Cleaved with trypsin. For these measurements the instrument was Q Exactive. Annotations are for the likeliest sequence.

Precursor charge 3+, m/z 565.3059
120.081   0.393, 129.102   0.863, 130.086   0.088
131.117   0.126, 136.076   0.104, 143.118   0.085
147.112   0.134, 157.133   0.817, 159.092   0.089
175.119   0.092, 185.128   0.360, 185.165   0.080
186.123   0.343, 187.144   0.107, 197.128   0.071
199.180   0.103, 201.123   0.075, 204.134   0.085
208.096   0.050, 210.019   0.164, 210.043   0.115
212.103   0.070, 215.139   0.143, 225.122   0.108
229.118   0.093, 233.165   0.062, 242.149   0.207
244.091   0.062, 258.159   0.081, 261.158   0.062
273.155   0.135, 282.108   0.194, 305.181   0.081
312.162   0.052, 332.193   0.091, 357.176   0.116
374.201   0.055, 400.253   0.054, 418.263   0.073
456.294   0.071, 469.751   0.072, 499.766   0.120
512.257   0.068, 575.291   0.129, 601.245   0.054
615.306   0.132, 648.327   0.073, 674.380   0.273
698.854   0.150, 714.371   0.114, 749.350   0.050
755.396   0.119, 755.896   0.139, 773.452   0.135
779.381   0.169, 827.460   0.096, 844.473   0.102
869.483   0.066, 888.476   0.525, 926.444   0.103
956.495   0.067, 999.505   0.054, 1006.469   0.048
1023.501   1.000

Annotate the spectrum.
147.112 y1; 332.193 y3; 575.291 y5; 779.381 y7; 926.444 y8; 1023.501 y9; 512.257 y9^2; 648.327 y12^2; 698.854 y13^2; 755.396 y14^2; 185.128 b2; 129.102 y1-H2O; 130.086 y1-NH3; 201.123 y2-NH3; 1006.469 y9-NH3; 157.133 a2; 273.155 int(SGK); 374.201 int(TSGK); 120.081 immonium F; 159.092 immonium W; 755.896 y14^2 isotope

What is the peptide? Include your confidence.
* AILTSGKPFGFGWNAK - confident, 99%

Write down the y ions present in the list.
y1, y3, y5, y7, y8, y9, y12, y13 and y14.

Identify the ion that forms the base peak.
The ion y9 accounts for m/z 1023.501: the last 9 residues (PFGFGWNAK), charge 1+.

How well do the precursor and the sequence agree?
Calculation gives m/z 565.3069, hence an error of -1.7 ppm.